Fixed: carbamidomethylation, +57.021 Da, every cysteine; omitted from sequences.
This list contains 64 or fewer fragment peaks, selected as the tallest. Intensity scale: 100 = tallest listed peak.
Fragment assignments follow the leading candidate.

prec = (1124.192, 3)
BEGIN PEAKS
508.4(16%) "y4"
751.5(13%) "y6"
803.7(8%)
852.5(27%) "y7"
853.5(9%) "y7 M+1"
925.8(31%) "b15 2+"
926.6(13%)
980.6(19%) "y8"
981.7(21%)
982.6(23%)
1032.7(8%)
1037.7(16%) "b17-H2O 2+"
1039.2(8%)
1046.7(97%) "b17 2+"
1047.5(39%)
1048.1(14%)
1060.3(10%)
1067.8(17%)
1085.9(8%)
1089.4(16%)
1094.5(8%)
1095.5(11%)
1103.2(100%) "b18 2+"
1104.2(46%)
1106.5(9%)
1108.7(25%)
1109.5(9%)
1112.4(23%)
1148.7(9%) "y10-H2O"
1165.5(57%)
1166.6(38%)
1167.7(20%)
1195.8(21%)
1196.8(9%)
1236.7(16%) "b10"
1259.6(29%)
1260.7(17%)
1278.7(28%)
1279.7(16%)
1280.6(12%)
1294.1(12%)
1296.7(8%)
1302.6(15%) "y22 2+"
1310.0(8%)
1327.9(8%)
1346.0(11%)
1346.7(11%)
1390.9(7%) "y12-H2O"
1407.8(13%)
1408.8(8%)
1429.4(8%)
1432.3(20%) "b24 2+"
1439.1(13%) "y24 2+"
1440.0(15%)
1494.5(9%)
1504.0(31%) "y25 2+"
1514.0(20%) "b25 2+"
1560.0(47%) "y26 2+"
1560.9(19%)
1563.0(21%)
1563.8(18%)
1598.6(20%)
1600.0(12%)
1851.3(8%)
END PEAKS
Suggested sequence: NHLEWSPTRDPEEEELELGQ(deam)QTQDYVAR
Confidence in the match: 50%
Also possible: NHLEWSPTRDPEEEELELGQQTQ(deam)DYVAR (15%); NHLEWSPTRDPEEEELELGQQ(deam)TQDYVAR (10%); NHLEWSPTRDPEEEELELGQQTQDYVAR selected as M+1 (5%)

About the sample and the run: The origin of the sample is Magallana gigas. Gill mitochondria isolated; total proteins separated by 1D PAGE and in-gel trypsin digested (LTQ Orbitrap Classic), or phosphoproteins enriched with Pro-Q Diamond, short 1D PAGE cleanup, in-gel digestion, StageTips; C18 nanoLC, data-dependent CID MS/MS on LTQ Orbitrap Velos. Sample conditions: material: gill mitochondria; extract: phosphoprotein-enriched mitochondrial proteins. Protease for the digest: trypsin. Fragments were measured at unit resolution, so match them within 0.5 m/z.